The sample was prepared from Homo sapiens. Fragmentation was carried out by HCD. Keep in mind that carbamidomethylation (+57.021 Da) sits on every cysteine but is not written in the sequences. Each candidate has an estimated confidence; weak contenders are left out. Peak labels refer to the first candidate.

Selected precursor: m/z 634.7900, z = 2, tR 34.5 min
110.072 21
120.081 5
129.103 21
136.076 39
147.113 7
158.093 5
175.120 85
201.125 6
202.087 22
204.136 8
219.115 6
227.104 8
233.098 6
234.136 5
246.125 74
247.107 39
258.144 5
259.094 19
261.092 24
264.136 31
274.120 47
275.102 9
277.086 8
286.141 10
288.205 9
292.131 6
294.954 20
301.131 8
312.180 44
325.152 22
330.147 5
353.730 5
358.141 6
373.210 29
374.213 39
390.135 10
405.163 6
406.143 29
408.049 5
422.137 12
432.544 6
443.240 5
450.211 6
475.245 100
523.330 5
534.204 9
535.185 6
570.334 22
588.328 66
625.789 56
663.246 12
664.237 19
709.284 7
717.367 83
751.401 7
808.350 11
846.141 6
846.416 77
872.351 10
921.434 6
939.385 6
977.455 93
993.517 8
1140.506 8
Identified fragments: {"y1 +R": 175.120, "y2 +H": 312.180, "y3 +Y": 475.245, "y4 +I": 588.328, "y5 +E": 717.367, "y6 +E": 846.416, "y7 +M": 977.455, "b2 +QY": 292.131, "y1-NH3": 158.093, "b2-H2O": 274.120, "b2-NH3": 275.102, "b3-H2O": 405.163, "b3-NH3": 406.143, "b4-H2O": 534.204, "b4-NH3": 535.185, "b5-H2O": 663.246, "b5-NH3": 664.237, "a2": 264.136, "prec-H2O++": 625.789, "internal ME-CO": 233.098, "internal EE": 259.094, "internal ME": 261.092, "internal YH": 301.131, "internal MEE": 390.135, "imm. H": 110.072, "imm. Y": 136.076}
Sequence: QYMEEIYHR (secure)
Calculated mass: 1267.5656 Da
Protein: Squalene synthase (FDFT1, P37268)
Precursor neutral mass: 1267.565 Da